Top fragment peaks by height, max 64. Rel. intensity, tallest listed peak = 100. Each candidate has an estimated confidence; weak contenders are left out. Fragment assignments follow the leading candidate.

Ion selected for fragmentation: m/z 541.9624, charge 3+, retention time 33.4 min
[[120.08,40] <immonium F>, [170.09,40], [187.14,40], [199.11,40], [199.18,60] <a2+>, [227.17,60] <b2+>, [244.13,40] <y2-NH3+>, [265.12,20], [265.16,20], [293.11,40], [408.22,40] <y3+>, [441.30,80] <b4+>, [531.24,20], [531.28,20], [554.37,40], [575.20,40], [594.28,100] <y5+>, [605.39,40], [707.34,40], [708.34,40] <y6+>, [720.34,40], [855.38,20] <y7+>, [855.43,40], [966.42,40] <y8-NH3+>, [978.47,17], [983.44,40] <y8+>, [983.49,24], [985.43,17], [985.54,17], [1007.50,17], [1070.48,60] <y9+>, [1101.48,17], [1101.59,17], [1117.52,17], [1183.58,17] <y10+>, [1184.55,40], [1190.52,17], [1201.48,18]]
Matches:
* LLITLSQFNDAFNK (prob. 0.90)
Modifications: none; Theoretical neutral mass: 1622.8668 Da; Mass error: -0.9 ppm; Bonds covered: 8 of 13; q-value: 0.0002

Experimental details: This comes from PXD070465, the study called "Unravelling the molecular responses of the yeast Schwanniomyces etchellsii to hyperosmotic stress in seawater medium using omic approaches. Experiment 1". Experimental condition: organism: Schwanniomyces etchellsii; strain: CECT 11406; material: yeast cells. The proteins were cleaved with trypsin. Instrument of acquisition: TripleTOF 6600+.